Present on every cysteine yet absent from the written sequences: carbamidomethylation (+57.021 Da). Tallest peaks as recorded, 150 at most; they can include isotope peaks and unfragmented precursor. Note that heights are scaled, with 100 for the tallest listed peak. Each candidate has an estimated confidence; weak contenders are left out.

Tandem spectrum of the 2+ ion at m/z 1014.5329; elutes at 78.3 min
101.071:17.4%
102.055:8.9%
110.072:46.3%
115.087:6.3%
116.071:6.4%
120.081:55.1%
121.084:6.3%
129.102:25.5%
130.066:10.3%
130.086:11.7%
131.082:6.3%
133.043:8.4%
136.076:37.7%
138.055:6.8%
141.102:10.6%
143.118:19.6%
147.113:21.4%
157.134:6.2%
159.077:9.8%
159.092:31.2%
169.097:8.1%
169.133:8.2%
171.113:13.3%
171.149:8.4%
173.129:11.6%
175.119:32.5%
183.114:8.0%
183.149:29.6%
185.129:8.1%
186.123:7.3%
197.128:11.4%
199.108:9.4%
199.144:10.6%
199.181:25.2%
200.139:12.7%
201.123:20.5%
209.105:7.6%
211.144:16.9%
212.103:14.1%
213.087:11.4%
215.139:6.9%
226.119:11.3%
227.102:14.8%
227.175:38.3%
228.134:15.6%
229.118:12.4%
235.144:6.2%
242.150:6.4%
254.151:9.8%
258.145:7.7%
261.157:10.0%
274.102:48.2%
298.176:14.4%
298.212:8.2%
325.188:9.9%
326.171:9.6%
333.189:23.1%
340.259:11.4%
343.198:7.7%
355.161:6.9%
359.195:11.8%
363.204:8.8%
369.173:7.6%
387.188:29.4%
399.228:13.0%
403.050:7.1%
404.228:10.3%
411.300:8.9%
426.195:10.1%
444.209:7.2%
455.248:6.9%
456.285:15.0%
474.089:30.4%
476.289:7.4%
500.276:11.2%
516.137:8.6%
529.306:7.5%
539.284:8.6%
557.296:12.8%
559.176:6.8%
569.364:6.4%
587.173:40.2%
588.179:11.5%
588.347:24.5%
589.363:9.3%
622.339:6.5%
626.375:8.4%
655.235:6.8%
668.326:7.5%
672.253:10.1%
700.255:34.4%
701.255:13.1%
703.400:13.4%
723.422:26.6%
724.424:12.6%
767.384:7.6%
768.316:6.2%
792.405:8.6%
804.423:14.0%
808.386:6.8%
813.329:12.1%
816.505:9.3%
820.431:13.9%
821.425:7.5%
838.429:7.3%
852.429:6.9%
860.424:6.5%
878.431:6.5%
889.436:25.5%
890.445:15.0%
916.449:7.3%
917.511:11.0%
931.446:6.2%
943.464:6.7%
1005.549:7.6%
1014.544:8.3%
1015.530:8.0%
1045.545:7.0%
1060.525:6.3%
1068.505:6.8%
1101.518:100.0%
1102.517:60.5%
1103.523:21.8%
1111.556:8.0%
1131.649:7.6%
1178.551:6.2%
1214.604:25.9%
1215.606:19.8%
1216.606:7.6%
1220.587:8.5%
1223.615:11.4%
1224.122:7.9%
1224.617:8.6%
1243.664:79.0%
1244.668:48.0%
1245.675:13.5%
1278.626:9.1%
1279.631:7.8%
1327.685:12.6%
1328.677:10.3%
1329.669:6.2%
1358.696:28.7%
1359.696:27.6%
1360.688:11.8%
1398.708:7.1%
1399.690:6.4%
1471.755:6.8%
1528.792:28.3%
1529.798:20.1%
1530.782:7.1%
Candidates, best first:
1) SADLLGLDPTQLTDALTQR (almost certain, 99%)
Molecular formula: C86H146N24O32 | From protein: Unconventional myosin-X (Myo10, F8VQB6) | Protein's organism: Mus musculus | Precursor neutral mass: 2027.051 Da | Stretches of unproven order: S1-A2, P9-T10, T13-D14, A15-L16, T17-Q18
Peak assignments:
  101.071 immonium Q
  131.082 a2
  159.077 b2
  175.119 y1
  274.102 b3
  325.188 int. TQL-H2O
  326.171 int. LDP
  343.198 int. TQL
  359.195 a4
  369.173 b4-H2O
  387.188 b4
  399.228 int. DLLG
  404.228 y3
  500.276 b5
  539.284 b6-H2O
  557.296 b6
  588.347 y5
  622.339 y11^2
  767.384 b8-H2O
  804.423 y7
  917.511 y8
  1005.549 precursor-H2O^2
  1045.545 y9
  1111.556 b11
  1243.664 y11
  1244.668 y11 isotope
  1245.675 y11 2nd isotope
  1358.696 y12
  1359.696 y12 isotope
  1360.688 y12 2nd isotope
  1471.755 y13
  1528.792 y14
  1529.798 y14 isotope

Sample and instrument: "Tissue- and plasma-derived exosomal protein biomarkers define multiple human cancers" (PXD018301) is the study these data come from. Organisms in this study: Homo sapiens and Mus musculus. The sample: strain: 4T1 (breast cancer cell line); material: exosomes from cell culture supernatant; extract: sequential ultracentrifugation, tryptic digest. Proteolysis: trypsin. Fragmentation mode: HCD.